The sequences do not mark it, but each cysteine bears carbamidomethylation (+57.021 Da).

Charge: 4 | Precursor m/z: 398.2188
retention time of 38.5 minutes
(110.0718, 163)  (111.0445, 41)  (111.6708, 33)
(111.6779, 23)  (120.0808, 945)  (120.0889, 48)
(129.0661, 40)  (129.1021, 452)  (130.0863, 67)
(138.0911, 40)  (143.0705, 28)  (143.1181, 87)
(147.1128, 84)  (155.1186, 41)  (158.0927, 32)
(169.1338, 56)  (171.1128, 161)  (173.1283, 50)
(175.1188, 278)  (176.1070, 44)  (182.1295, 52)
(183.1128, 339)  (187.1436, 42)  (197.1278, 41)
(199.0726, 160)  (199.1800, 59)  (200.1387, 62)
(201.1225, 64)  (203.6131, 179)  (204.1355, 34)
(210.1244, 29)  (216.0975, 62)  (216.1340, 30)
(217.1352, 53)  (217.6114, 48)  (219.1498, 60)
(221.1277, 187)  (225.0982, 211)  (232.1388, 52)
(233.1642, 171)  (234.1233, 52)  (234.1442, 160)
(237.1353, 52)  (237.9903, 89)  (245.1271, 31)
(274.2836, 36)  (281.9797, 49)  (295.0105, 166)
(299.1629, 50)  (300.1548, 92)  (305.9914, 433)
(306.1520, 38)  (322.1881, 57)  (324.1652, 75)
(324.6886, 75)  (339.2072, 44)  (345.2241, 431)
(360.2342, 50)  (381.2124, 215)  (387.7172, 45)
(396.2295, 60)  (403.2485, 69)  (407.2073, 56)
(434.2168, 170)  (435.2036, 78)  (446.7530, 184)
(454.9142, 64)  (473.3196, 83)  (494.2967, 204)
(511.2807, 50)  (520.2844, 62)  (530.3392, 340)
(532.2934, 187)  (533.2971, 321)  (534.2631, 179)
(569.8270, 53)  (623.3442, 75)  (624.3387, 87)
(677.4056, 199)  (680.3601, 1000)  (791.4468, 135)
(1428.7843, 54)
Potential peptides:
1. QVSHVFTNFGKGIR [secure]
Bonds covered: 10 of 13 | Protein's organism: Homo sapiens
Labelled peaks: 175.1188 y1 +R | 345.2241 y3 +GI | 473.3196 y4 +K | 530.3392 y5 +G | 677.4056 y6 +F | 339.2072 y6++ | 791.4468 y7 +N | 396.2295 y7++ | 446.7530 y8++ +T | 520.2844 y9++ +F | 569.8270 y10++ +V | 454.9142 y12+++ +SH | 158.0927 y1-NH3 | 387.7172 y7-NH3++ | 511.2807 y9-H2O++ | 210.1244 b2-H2O | 434.2168 b4-H2O | 435.2036 b4-NH3 | 217.6114 b4-H2O++ | 534.2631 b5-NH3 | 200.1387 a2 | 143.1181 internal GI-CO | 171.1128 internal GI | 216.0975 internal TN | 225.0982 internal SH | 237.1353 internal HV | 324.1652 internal VSH | 110.0718 imm H | 120.0808 imm F

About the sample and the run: Source species: Homo sapiens. The digestion used trypsin. The technique used to fragment the peptides was HCD.